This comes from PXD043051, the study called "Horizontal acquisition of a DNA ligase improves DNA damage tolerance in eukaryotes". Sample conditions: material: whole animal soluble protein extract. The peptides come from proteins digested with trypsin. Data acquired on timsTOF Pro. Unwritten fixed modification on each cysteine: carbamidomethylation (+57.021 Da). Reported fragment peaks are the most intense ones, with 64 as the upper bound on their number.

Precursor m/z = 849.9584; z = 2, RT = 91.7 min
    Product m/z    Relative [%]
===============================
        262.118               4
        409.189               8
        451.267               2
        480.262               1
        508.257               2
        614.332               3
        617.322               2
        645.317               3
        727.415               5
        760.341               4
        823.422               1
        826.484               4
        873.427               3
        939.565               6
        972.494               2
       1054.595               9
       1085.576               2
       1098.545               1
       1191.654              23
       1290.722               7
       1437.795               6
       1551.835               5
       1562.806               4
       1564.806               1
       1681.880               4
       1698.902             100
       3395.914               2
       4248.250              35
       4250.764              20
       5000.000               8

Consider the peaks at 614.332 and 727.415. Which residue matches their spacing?
The two peaks differ by 113.083; this matches leucine or isoleucine (L/I), residue mass 113.084.

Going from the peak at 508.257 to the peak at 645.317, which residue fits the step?
The spacing of 137.060 matches histidine (H), whose residue mass is 137.059.

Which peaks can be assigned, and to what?
451.267 (y3), 614.332 (y4), 727.415 (y5), 826.484 (y6), 939.565 (y7), 1054.595 (y8), 1191.654 (y9), 1290.722 (y10), 1437.795 (y11), 1551.835 (y12), 262.118 (b2), 409.189 (b3), 508.257 (b4), 645.317 (b5), 760.341 (b6), 873.427 (b7), 972.494 (b8), 1085.576 (b9), 480.262 (a4), 617.322 (a5), 1698.902 (prec)

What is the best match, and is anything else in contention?
#1 FNFVHDLVLYLYR 99%

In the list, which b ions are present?
b2, b3, b4, b5, b6, b7, b8 and b9.

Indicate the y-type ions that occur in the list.
y3, y4, y5, y6, y7, y8, y9, y10, y11 and y12.

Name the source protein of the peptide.
Clathrin heavy chain (EDS130_LOCUS14754, A0A814GMG4, Adineta ricciae), residues 781 to 793; the same sequence is also encoded elsewhere (other genes: 17).